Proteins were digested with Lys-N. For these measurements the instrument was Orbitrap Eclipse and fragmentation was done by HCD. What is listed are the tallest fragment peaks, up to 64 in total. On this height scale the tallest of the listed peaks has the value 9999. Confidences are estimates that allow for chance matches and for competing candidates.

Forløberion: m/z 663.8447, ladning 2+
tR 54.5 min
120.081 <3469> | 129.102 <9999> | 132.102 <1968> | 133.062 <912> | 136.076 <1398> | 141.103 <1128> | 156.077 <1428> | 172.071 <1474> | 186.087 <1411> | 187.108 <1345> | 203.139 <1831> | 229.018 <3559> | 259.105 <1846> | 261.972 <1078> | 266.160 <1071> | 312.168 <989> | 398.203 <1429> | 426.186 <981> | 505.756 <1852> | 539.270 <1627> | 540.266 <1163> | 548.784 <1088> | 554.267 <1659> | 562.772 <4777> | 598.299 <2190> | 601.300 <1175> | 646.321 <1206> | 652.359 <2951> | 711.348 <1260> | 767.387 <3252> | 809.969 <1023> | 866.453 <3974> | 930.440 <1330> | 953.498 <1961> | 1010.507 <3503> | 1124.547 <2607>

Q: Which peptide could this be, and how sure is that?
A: KHC(cam)ILDVSGNAI (confidence 0.99)

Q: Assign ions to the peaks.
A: y1+ 132.102; int. GN 172.071; int. NA 186.087; int. VS 187.108; y2+ 203.139; int. SGN 259.105; b2+ 266.160; b3+ 426.186; b9++ 505.756; b4+ 539.270; b10-NH3++ 554.267; b10++ 562.772; b11++ 598.299; b5+ 652.359; b6+ 767.387; b7+ 866.453; b8+ 953.498; b9+ 1010.507; b10+ 1124.547

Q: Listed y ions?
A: y1 and y2.

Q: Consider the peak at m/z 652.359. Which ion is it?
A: The signal at m/z 652.359 is annotated b5+: the first 5 residues (KHCIL), charge 1+.

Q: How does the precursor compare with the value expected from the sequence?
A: The m/z calculates to 663.8454, so the error is -1.0 ppm.